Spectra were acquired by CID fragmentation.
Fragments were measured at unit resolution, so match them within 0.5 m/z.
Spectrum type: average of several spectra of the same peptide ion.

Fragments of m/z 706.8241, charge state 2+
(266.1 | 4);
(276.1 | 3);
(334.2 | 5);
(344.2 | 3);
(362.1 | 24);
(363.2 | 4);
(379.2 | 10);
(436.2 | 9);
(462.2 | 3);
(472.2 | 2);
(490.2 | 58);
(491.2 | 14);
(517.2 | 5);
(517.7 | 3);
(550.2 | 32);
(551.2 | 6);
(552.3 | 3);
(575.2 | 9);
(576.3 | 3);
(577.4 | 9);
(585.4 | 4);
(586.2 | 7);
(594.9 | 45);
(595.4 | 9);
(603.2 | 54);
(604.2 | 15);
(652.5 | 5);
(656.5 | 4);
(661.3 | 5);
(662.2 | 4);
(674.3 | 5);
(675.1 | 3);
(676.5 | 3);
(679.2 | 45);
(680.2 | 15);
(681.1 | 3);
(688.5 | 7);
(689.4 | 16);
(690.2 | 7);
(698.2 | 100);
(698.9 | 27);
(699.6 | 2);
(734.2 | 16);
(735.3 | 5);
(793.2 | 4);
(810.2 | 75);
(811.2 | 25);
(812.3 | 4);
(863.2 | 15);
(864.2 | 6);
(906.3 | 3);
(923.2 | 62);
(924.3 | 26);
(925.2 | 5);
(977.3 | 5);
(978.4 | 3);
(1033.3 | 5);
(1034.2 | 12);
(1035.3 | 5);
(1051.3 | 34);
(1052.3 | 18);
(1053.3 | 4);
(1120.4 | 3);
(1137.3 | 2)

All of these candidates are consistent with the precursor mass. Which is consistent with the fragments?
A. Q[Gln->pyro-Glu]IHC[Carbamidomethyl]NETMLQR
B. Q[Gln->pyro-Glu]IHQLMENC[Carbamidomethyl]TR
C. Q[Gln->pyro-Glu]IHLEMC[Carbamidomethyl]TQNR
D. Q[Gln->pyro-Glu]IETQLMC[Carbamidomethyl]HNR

B, which is Q[Gln->pyro-Glu]IHQLMENC[Carbamidomethyl]TR. How many b and y ions does each candidate match? 3 for A, 16 for B, 5 for C and 2 for D.

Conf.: 99%
Peaks accounted for:
mz,ion
276.1,y2
334.2,a3
344.2,b3-H2O
362.1,b3
363.2,b3 13C
436.2,y3
472.2,b4-H2O
490.2,b4
491.2,b4 13C
550.2,y4
551.2,y4 13C
575.2,a5
586.2,b5-NH3
594.9,y9++
603.2,b5
604.2,b5 13C
661.3,y5-H2O
679.2,y5
680.2,y5 13C
734.2,b6
735.3,b6 13C
793.2,y6-NH3
810.2,y6
811.2,y6 13C
863.2,b7
864.2,b7 13C
906.3,y7-NH3
923.2,y7
924.3,y7 13C
977.3,b8
978.4,b8 13C
1033.3,y8-H2O
1034.2,y8-NH3
1035.3,y8-NH3 13C
1051.3,y8
1052.3,y8 13C
1120.4,b9-NH3
1137.3,b9